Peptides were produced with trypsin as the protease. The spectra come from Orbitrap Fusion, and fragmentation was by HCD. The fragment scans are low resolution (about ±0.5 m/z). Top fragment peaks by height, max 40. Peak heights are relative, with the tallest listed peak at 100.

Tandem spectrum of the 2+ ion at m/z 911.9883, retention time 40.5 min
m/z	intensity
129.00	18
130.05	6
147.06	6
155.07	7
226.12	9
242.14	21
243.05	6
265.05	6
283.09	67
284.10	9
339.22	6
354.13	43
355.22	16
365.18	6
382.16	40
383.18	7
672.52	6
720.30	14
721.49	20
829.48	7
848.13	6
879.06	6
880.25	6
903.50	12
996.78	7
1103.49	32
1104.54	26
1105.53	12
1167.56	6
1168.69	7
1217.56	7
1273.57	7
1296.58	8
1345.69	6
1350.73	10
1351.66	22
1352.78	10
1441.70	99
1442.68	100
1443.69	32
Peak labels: 147.06 is y1 +K, 1103.49 is y9, 1273.57 is y11 +GL, 1441.70 is y13 +PA, 721.49 is y13²⁺, 155.07 is b2 +GP, 283.09 is b3 +Q, 382.16 is b4 +V, 720.30 is b8, 129.00 is y1-H2O, 265.05 is b3-H2O, 365.18 is b4-NH3, 354.13 is a4, 383.18 is b4 M+1, 1104.54 is y9 M+1, 1442.68 is y13 M+1
ID: GPQVPAGLPMTEEQLKK
Reliability: strong, 90%
Modifications: none | Molecular formula: C80H135N21O25S | Theoretical neutral mass: 1821.9659 Da | Precursor error: -2.1 ppm | Cleavages seen: 6 of 16 | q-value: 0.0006